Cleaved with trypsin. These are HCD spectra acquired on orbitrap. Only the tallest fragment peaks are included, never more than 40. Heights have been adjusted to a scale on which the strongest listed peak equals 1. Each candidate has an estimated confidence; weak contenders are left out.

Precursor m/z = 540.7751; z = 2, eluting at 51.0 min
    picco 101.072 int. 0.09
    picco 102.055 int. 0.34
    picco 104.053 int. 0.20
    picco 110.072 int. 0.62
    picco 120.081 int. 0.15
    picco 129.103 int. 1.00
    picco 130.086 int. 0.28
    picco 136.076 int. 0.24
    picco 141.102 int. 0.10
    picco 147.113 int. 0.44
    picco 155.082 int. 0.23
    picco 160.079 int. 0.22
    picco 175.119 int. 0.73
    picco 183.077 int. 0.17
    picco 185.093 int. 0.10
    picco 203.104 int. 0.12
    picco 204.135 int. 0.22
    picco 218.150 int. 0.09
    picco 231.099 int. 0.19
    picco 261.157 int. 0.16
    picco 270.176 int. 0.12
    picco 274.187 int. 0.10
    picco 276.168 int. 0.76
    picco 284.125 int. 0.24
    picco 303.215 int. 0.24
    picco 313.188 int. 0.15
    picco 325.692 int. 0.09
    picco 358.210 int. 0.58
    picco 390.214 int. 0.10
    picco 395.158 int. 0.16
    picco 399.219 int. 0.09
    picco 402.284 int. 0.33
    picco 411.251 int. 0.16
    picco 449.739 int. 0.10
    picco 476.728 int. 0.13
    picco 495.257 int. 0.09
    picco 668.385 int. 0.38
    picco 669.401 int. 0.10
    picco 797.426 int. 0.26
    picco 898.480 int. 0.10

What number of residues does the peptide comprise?
Peptide length = 9 residues.

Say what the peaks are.
147.113 (y1+), 303.215 (y2+), 402.284 (y3+), 270.176 (y4++), 668.385 (y5+), 797.426 (y6+), 399.219 (y6++), 898.480 (y7+), 449.739 (y7++), 183.077 (b2+), 284.125 (b3+), 129.103 (y1-H2O+), 130.086 (y1-NH3+), 325.692 (y5-H2O++), 390.214 (y6-H2O++), 395.158 (b4-H2O+), 155.082 (a2+), 101.072 (Q immonium), 102.055 (E immonium), 110.072 (H immonium)

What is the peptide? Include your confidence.
(-17.03)-QATEEHVRK - high

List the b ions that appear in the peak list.
b2 and b3.

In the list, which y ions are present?
y1, y2, y3, y4, y5, y6 and y7.

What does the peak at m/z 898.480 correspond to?
The peak at m/z 898.480 is y7+: the last 7 residues (TEEHVRK), charge 1+.

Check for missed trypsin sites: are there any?
1 missed, following R8.